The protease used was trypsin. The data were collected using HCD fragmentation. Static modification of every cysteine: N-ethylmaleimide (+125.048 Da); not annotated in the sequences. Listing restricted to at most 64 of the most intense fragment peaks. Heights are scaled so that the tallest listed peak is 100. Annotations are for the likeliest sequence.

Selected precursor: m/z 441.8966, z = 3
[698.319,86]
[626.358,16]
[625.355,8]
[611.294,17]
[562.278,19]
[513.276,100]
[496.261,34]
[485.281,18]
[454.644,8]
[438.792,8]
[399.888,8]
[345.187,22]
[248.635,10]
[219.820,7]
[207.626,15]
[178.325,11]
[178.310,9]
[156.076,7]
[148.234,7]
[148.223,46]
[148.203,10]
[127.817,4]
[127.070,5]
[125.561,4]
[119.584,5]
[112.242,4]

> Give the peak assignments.
| m/z | ion |
|---|---|
| 156.08 | y1 +H |
| 127.07 | y2++ +P |
| 496.26 | y4 +SR |
| 248.64 | y4++ |
| 611.29 | y5 +D |
| 698.32 | y6 +S |
| 345.19 | b3 +RST |
| 513.28 | b5 +PA |
| 626.36 | b6 +I |
| 485.28 | a5 |

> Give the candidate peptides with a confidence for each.
- RSTPAISDSRPH: high

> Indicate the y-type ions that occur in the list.
y1, y2, y4, y5 and y6.

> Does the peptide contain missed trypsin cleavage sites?
Missed sites: 1, after R1.

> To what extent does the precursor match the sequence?
With a calculated m/z of 441.8970, the error comes to -0.9 ppm.